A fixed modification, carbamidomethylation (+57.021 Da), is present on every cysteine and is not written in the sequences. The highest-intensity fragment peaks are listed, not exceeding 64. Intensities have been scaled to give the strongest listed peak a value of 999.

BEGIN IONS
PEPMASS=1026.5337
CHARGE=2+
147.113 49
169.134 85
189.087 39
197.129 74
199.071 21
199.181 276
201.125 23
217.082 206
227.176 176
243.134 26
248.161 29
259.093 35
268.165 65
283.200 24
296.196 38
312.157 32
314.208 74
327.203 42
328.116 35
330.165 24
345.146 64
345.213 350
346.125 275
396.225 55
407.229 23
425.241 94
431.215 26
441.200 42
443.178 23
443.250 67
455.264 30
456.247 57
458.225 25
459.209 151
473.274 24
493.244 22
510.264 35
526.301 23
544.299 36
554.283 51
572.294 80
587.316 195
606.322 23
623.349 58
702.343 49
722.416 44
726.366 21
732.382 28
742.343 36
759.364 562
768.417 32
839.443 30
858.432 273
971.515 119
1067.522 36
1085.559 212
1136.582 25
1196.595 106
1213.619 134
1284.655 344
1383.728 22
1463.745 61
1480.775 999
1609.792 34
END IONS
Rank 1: LISEQ(deam)PVAQNLVGDNQPTK - 99%
Molecular formula: C88H146N24O32; Mass error: -0.3 ppm; Explained intensity: 92%; Backbone bonds with an ion: 17 of 18; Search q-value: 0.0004; Source protein: Variant surface glycoprotein MITAT 1.2 (P26332); Location: 341-359; Order not shown by the fragments: none
Assigned peaks:
1480.775  y14
759.364  y7
345.213  y3
1284.655  y12
199.181  a2
346.125  internal SEQ(deam)
858.432  y8
1085.559  y10
217.082  internal SE
587.316  y5
227.176  b2
459.209  internal ISEQ(deam)
1213.619  y11
971.515  y9
1196.595  y11-NH3
425.241  b4-H2O
169.134  internal PV-CO
572.294  b5
314.208  b3
197.129  internal PV
443.250  b4
268.165  internal PVA
1463.745  y14-NH3
623.349  internal PVAQNL
456.247  y4-NH3
396.225  internal PVAQ
554.283  b5-H2O
702.343  y6
147.113  y1
327.203  y3-H2O
189.087  internal SE-CO
296.196  b3-H2O
544.299  a5
742.343  y7-NH3
510.264  internal PVAQN
328.116  internal SEQ(deam)-H2O
259.093  internal EQ(deam)
312.157  internal ISE-H2O
768.417  b7
455.264  y4-H2O
248.161  y2
732.382  y14-NH3++
330.165  internal ISE
473.274  y4
443.178  internal SEQ(deam)P
201.125  internal IS
1383.728  y13
199.071  internal SE-H2O

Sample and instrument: Origin (species): Trypanosoma brucei. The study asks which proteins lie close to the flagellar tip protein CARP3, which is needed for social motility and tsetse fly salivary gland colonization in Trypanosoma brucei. Digestion enzyme: trypsin. Data acquired on Q Exactive. These are deconvoluted peaks, so an ion of higher charge, the precursor included, can appear at its 1+ m/z.